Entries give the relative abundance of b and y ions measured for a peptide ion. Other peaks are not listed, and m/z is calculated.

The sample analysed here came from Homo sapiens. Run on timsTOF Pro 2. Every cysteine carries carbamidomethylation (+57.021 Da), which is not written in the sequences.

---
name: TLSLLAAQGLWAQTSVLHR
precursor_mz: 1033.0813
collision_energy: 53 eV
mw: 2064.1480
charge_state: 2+
mzs: [611.362, 911.506, 312.178, 968.578, 528.339, 670.413, 599.376, 712.410, 1454.800, 415.255, 425.262, 1537.823, 1466.786, 855.493, 1395.749, 1267.691, 840.469, 1097.585, 798.472, 1154.657, 524.330, 1210.669]
intensities: [100, 88, 87, 82, 72, 62, 53, 52, 49, 45, 45, 42, 37, 35, 35, 30, 26, 26, 26, 26, 20, 6]
annotation: ["y5", "y8", "y2", "b10", "b5", "b7", "b6", "y6", "b14", "b4", "y3", "y14", "y13", "b9", "y12", "y11", "y7", "y9", "b8", "b11", "y4", "y10"]

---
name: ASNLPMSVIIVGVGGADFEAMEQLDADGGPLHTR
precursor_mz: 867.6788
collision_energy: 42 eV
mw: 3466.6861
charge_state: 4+
mzs: [273.119, 923.469, 1093.992, 1278.113, 943.939, 737.405, 800.397, 1172.037, 704.844, 1026.565, 1001.452, 870.404, 805.883, 770.365, 1065.481, 386.203, 614.297, 1151.580, 1036.971, 1279.639, 623.362, 1143.526, 1539.722, 1334.655, 413.226, 852.432, 1221.571, 1038.496, 680.384, 701.329, 1408.682, 640.323, 1182.655, 913.481]
intensities: [100, 61, 60, 55, 52, 51, 50, 46, 45, 43, 43, 39, 39, 38, 36, 35, 34, 33, 30, 30, 29, 29, 29, 26, 26, 25, 25, 24, 22, 21, 19, 17, 13, 4]
annotation: ["b3", "y9", "y21++", "y25++", "y17++", "y7", "b8", "y23++", "y13++", "b10", "y18++", "y16++", "y15++", "y14++", "y20++", "b4", "b6", "y11", "y19++", "y12", "y5", "y22++", "y14", "y26++", "y3", "y8", "y24++", "y10", "y6", "b7", "y13", "y12++", "b12", "b9"]

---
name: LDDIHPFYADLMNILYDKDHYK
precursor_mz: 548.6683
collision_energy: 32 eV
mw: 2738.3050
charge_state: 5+
mzs: [484.727, 297.648, 541.269, 594.272, 594.288, 654.833, 562.262, 805.384, 690.357, 310.176, 838.409, 968.447, 1072.510, 1187.537, 691.341, 1081.531, 447.235, 886.440, 773.356]
intensities: [100, 81, 78, 63, 55, 45, 45, 43, 42, 39, 38, 38, 32, 32, 30, 26, 21, 20, 19]
annotation: ["y7++", "b5++", "y8++", "b10++", "b5", "y10++", "y4", "y6", "y5", "y2", "b7", "y7", "b9", "b10", "b6", "y8", "y3", "b15++", "b13++"]

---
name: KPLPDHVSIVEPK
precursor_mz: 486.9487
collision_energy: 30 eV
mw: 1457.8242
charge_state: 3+
mzs: [226.155, 454.764, 617.346, 437.743, 665.872, 672.393, 771.461, 551.319, 344.692, 688.378, 339.239, 874.478, 1023.547, 787.446, 472.277, 585.361, 1120.600, 908.520, 987.562, 560.803, 1215.673]
intensities: [100, 95, 91, 90, 85, 82, 82, 81, 71, 70, 52, 48, 48, 46, 43, 41, 39, 39, 35, 7, 7]
annotation: ["b2", "y8++", "y11++", "b8++", "y12++", "y6", "y7", "b5", "b6++", "b6", "b3", "b8", "y9", "b7", "y4", "y5", "y10", "y8", "b9", "y10++", "b11"]

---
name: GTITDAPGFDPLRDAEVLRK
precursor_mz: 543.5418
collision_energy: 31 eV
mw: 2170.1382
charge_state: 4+
mzs: [758.418, 598.859, 806.944, 842.462, 950.500, 729.907, 656.373, 899.976, 830.473, 715.446]
intensities: [100, 86, 76, 50, 46, 44, 43, 40, 36, 34]
annotation: ["y13++", "y10++", "y14++", "y15++", "y17++", "y12++", "y11++", "y16++", "y7", "y6"]

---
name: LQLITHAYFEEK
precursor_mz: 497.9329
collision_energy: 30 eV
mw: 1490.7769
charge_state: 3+
mzs: [276.155, 786.367, 462.217, 569.282, 625.824, 405.198, 512.740, 1137.557, 355.234, 552.266, 689.854, 1024.473, 468.318, 923.426, 715.330, 940.525, 673.343]
intensities: [100, 95, 92, 82, 75, 59, 54, 49, 48, 39, 38, 30, 29, 29, 25, 21, 18]
annotation: ["y2", "y6", "y7++", "y9++", "y10++", "y3", "y8++", "y9", "b3", "y4", "y11++", "y8", "b4", "y7", "y5", "b8", "b11++"]

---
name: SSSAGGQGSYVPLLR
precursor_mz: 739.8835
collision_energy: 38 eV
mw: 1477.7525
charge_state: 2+
mzs: [904.525, 597.408, 498.340, 760.472, 1089.605, 847.504, 390.162, 447.183, 1146.627, 1032.584, 981.427, 333.140, 882.359, 632.263, 719.295, 575.242, 288.203, 262.103, 1217.664, 1078.480, 1191.564, 401.287, 1304.696]
intensities: [100, 68, 58, 58, 50, 39, 34, 28, 27, 23, 22, 20, 19, 18, 17, 17, 17, 14, 8, 7, 7, 2, 2]
annotation: ["y8", "y5", "y4", "y6", "y10", "y7", "b5", "b6", "y11", "y9", "b11", "b4", "b10", "b8", "b9", "b7", "y2", "b3", "y12", "b12", "b13", "y3", "y13"]

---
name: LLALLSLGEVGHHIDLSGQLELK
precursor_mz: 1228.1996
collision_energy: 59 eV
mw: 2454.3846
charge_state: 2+
mzs: [524.381, 389.239, 1203.710, 502.324, 887.520, 781.518, 724.497, 1115.631, 1568.880, 1389.749, 687.404]
intensities: [100, 96, 94, 84, 74, 70, 68, 63, 46, 41, 37]
annotation: ["b5", "y3", "b12", "y4", "y8", "b8", "b7", "y10", "b15", "y12", "y6"]

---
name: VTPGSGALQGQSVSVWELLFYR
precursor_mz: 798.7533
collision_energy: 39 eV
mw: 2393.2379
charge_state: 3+
mzs: [598.335, 840.461, 1026.541, 485.251, 513.774, 683.372, 811.431, 1097.568, 563.308, 711.419, 570.288, 868.452, 442.230, 1212.641, 338.182, 243.129, 996.511, 912.986, 355.198, 606.824, 1583.822, 1049.042, 792.414, 1083.543, 856.444, 1125.609, 499.251, 1269.643, 1182.611, 1398.742, 1311.710, 1368.712]
intensities: [100, 71, 71, 69, 47, 42, 39, 31, 29, 28, 22, 20, 19, 18, 16, 15, 15, 15, 14, 14, 13, 13, 12, 12, 9, 8, 7, 7, 7, 6, 6, 6]
annotation: ["y4", "y6", "y7", "y3", "y7++", "b8", "b9", "y20++", "y8++", "y5", "b7", "b10", "b5", "y9", "y2", "y3++", "b11", "y15++", "b4", "y9++", "y13", "y19++", "y13++", "b12", "y14++", "y8", "b6", "b14", "b13", "y11", "y10", "b15"]

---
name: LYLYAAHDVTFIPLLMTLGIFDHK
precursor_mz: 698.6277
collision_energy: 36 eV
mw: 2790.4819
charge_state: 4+
mzs: [716.373, 930.504, 752.895, 692.886, 415.232, 587.818, 399.199, 644.360, 809.437, 829.457, 1061.545, 531.276, 1287.713, 931.500, 546.267, 1201.632, 659.351, 1147.578, 1174.629, 947.462, 865.979, 1384.766]
intensities: [100, 69, 60, 56, 54, 54, 53, 53, 53, 49, 48, 44, 40, 39, 35, 32, 31, 28, 28, 14, 14, 14]
annotation: ["y6", "y8", "b13++", "y12++", "y7++", "y10++", "y3", "y11++", "b14++", "y7", "y9", "y9++", "y11", "b16++", "y4", "y21++", "y5", "b10", "y10", "b8", "b15++", "y12"]

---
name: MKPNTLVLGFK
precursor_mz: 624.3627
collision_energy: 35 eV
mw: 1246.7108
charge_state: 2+
mzs: [988.583, 954.544, 351.203, 777.487, 464.287, 563.355, 260.143, 676.439, 891.530, 471.238, 897.523, 685.370, 784.439]
intensities: [100, 41, 38, 37, 36, 31, 30, 30, 25, 23, 21, 20, 20]
annotation: ["y9", "b9", "y3", "y7", "y4", "y5", "b2", "y6", "y8", "b4", "b8", "b6", "b7"]